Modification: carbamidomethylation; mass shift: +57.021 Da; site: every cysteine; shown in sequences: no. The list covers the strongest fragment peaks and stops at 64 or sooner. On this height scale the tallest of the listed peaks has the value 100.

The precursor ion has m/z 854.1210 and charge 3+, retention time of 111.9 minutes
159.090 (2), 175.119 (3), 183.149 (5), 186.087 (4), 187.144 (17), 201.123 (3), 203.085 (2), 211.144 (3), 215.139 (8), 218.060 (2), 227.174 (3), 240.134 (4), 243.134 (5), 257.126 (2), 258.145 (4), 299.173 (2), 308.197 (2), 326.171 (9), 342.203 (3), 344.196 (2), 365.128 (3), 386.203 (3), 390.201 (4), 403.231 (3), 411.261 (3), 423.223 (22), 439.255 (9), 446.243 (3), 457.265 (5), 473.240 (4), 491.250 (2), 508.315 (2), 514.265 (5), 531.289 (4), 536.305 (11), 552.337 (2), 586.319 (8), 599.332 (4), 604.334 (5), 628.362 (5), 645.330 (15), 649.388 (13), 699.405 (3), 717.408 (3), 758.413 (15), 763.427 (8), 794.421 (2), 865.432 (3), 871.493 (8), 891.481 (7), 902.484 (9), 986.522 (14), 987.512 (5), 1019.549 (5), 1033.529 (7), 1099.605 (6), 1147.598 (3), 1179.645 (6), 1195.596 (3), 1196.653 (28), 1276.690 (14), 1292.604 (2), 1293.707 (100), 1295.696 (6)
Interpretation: TIIEFLGQMAYPPLDIINQQQK 99%
Mods: none
Molecular formula: C117H186N28O34S
Precursor mass error: +0.2 ppm
Bonds covered: 15 of 21
Observed mass: 2559.341 Da
Marked peaks:
y3: 403.231
y4: 531.289
y5: 645.330
y6: 758.413
y7: 871.493
y8: 986.522
y9: 1099.605
y10: 1196.653
y11: 1293.707
b2: 215.139
b4: 457.265
b5: 604.334
b6: 717.408
b8: 902.484
b9: 1033.529
y2-NH3: 258.145
y3-NH3: 386.203
y4-NH3: 514.265
y10-NH3: 1179.645
y11-NH3: 1276.690
b4-H2O: 439.255
b5-H2O: 586.319
b6-H2O: 699.405
a2: 187.144
PL-CO internal: 183.149
GQ internal: 186.087
MA internal: 203.085
PL internal: 211.144
II internal: 227.174
IE internal: 243.134
QQ internal: 257.126
LGQ internal: 299.173
PPL internal: 308.197
PLD internal: 326.171
LDI internal: 342.203
IEF internal: 390.201
PPLD internal: 423.223
PPLDI internal: 536.305
PLDII internal: 552.337
PPLDII internal: 649.388

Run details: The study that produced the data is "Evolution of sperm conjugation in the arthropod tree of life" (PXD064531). The study traces how sperm conjugation evolved across arthropods and uses comparative proteomics of spermatostyles (sperm conjugate structures) from true bugs to test for molecular convergence with beetles. Spermatostyles pooled from several males were prepared in two replicate samples per species, each split into four gel slices. Sample details: organism: Cuerna striata; material: spermatostyles (pooled from several males); extract: SDS-PAGE gel slice, in-gel tryptic digest; fraction: gel slice 2. The protease used was trypsin. Spectrometer: Orbitrap Fusion Lumos.